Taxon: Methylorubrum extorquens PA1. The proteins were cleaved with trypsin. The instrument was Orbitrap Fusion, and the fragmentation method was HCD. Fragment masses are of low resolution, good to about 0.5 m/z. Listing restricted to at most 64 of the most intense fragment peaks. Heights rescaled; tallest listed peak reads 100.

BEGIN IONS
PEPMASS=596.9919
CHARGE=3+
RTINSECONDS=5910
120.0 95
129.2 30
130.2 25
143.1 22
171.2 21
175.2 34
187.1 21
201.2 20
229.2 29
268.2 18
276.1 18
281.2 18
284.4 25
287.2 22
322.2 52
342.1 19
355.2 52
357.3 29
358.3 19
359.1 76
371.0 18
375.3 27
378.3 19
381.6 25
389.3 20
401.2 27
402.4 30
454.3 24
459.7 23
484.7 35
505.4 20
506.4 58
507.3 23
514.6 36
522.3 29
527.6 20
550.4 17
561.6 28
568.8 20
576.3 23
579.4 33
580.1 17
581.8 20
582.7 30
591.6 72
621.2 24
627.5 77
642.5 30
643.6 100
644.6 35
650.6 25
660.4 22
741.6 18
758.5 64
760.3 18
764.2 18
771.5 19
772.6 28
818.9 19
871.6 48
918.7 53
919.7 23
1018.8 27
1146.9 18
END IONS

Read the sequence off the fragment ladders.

The precursor ion at m/z 596.9919 carries charge 3+, so its neutral mass is 1787.954 Da.

y ladder (C-terminus first), start = water + proton (19.018):
y1 175.2: +156.2 = R
y3 359.1: +183.9 = possibly A + L/I, or P + S (order not shown)
y4 506.4: +147.3 = F
y5 643.6: +137.2 = H
y6 771.5: +127.9 = K/Q
y7 918.7: +147.2 = F
Delta mass, final y ion to intact peptide (MH+): 870.3 = a gap of unknown composition

b series, N-terminal end first, starting from the mass of a proton (1.007):
b? 401.2: +400.2 = a gap of unknown composition
b? 514.6: +113.4 = L/I
b? 627.5: +112.9 = L/I
b? 758.5: +131.0 = M
b? 871.6: +113.1 = L/I
b? 1018.8: +147.2 = F
b? 1146.9: +128.1 = K/Q

Sequence with mass gaps: [gap 400.2]LLMLF(K/Q)HF[gap 183.9]R. L = Leu or Ile.

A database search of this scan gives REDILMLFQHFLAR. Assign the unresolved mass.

RED weighs 400.171, for the gap of 400.2.
LA weighs 184.121, for the gap of 183.9.
Peptide mass: 1787.950 Da (calculated).

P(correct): 0.99
Matched peaks: y1 = 175.2, y3 = 359.1, y4 = 506.4, y5 = 643.6, y5^2 = 322.2, y6 = 771.5, y7 = 918.7, y9^2 = 581.8, b3 = 401.2, b3^2 = 201.2, b4 = 514.6, b5 = 627.5, b6 = 758.5, b7 = 871.6, b8 = 1018.8, b9 = 1146.9, b10^2 = 642.5, b12^2 = 772.6, y2-NH3 = 229.2, b2-H2O = 268.2, a1 = 129.2, Imm-F = 120.0, y4 iso1 = 507.3, y5 iso1 = 644.6, y7 iso1 = 919.7